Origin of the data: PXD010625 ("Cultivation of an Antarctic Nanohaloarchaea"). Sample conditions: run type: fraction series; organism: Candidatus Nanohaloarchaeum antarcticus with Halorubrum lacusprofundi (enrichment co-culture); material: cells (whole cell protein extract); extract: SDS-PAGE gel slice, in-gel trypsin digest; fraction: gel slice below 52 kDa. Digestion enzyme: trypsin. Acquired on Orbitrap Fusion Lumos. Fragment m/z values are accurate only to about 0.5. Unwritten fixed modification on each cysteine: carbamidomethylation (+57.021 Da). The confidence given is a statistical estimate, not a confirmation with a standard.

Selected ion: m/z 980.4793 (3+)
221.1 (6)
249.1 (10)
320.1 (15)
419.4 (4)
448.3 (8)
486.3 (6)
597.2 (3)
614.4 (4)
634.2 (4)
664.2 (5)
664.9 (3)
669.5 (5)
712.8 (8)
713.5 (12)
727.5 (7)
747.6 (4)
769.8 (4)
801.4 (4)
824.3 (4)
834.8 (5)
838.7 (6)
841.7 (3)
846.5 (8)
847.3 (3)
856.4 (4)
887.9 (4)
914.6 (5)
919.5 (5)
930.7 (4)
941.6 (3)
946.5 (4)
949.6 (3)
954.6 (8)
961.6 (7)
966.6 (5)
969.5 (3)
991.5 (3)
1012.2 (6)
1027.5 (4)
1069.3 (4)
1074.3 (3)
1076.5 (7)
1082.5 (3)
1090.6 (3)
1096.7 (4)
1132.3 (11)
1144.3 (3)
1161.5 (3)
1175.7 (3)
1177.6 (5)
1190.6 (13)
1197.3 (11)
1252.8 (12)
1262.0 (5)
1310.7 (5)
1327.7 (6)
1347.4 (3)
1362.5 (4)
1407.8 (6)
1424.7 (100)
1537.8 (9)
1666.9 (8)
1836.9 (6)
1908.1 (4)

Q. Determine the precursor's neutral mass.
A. 2938.416 Da, obtained as 3 × (m/z − 1.00728).

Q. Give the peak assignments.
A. 221.1 = a2+ | 249.1 = b2+ | 320.1 = b3+ | 419.4 = b4+ | 448.3 = y3+ | 634.2 = y5+ | 846.5 = y7+ | 847.3 = y7+ iso1 | 954.6 = y17++ | 961.6 = y8+ | 1012.2 = y18++ | 1076.5 = y9+ | 1132.3 = y21++ | 1190.6 = y10+ | 1197.3 = y22++ | 1252.8 = y23-NH3++ | 1327.7 = y11+ | 1424.7 = y12+ | 1537.8 = y13+ | 1666.9 = y14+ | 1836.9 = y16+ | 1908.1 = y17+

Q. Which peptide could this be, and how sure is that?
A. {"TFAVQEGAIDAGLEIPHNDDVLADWSR": 0.99}